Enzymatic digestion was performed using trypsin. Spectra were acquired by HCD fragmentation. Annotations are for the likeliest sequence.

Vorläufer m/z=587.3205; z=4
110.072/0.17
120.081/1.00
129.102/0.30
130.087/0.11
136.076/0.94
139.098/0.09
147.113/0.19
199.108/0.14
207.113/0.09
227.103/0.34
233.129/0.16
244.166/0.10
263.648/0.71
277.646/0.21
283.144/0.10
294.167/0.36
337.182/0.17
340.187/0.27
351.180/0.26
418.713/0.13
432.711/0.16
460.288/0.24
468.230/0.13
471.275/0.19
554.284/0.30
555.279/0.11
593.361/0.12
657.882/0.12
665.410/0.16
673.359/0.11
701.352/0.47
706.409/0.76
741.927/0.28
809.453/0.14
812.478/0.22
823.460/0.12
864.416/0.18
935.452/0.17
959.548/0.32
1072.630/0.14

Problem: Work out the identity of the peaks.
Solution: 147.11 -> y1 | 665.41 -> y5 | 812.48 -> y6 | 959.55 -> y7 | 1072.63 -> y8 | 593.36 -> y9^2 | 657.88 -> y10^2 | 706.41 -> y11^2 | 471.28 -> y11^3 | 741.93 -> y12^2 | 823.46 -> y13^2 | 294.17 -> b2 | 554.28 -> b4 | 277.65 -> b4^2 | 701.35 -> b5 | 351.18 -> b5^2 | 864.42 -> b6 | 432.71 -> b6^2 | 935.45 -> b7 | 468.23 -> b7^2 | 129.10 -> y1-H2O | 130.09 -> y1-NH3 | 673.36 -> a5 | 199.11 -> int. PE-CO | 227.10 -> int. PE | 340.19 -> int. PEL | 110.07 -> H immonium | 120.08 -> F immonium | 136.08 -> Y immonium

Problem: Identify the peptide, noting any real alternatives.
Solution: RHPYFYAPELLFFAKRYK
Estimated probability: 99%

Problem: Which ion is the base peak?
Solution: The identity of the m/z 120.081 peak is F immonium: the immonium ion of phenylalanine.

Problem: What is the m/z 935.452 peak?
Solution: At m/z 935.452: b7, corresponding to the first 7 residues (RHPYFYA), charge 1+.

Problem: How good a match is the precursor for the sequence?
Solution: With a calculated m/z of 587.3191, the error comes to +2.4 ppm.

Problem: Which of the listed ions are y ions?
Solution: y1, y5, y6, y7, y8, y9, y10, y11, y12 and y13.